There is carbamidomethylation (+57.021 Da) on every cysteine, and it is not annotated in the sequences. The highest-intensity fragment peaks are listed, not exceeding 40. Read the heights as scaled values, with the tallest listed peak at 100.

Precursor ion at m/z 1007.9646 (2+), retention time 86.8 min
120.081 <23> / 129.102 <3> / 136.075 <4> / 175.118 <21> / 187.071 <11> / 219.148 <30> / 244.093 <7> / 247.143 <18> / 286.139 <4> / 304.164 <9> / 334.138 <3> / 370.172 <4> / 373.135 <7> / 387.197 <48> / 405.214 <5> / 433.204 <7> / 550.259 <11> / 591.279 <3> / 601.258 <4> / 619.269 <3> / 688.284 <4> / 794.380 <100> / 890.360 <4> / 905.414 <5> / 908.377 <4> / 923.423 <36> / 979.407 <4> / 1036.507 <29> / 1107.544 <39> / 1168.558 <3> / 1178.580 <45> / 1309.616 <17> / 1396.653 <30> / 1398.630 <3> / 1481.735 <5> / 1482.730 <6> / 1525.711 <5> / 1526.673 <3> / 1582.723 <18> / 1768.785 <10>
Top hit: FVGEGESMAALEPFYPDR (99%)
PTMs: none
Precursor error: +0.2 ppm
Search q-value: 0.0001
Neutral mass: 2013.915 Da
Residues the ladder does not order: F1-V2, G5-E6, P13-F14, P16-D17
Explained peaks:
| m/z | ion |
|---|---|
| 120.081 | immonium F |
| 136.075 | immonium Y |
| 175.118 | y1 |
| 187.071 | internal GE |
| 219.148 | a2 |
| 244.093 | internal GEG |
| 247.143 | b2 |
| 286.139 | internal VGE |
| 304.164 | b3 |
| 370.172 | y3-NH3 |
| 373.135 | internal GEGE |
| 387.197 | y3 |
| 405.214 | a4 |
| 433.204 | b4 |
| 550.259 | y4 |
| 591.279 | a6 |
| 601.258 | b6-H2O |
| 619.269 | b6 |
| 794.380 | y6 |
| 890.360 | b9-H2O |
| 905.414 | y7-H2O |
| 908.377 | b9 |
| 923.423 | y7 |
| 979.407 | b10 |
| 1036.507 | y8 |
| 1107.544 | y9 |
| 1178.580 | y10 |
| 1309.616 | y11 |
| 1396.653 | y12 |
| 1582.723 | y14 |
| 1768.785 | y16 |

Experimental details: This one is from Marchantia polymorpha. Conditions of this sample: run type: fraction series; material: thallus with rhizoids; pooled conditions: Tak-1, Tak-2, Mpfer-1, Mpmri-1; extract: strong cation exchange fractionation; fraction: SCX fraction 6. The digestion used trypsin. These are HCD spectra acquired on Q Exactive Plus.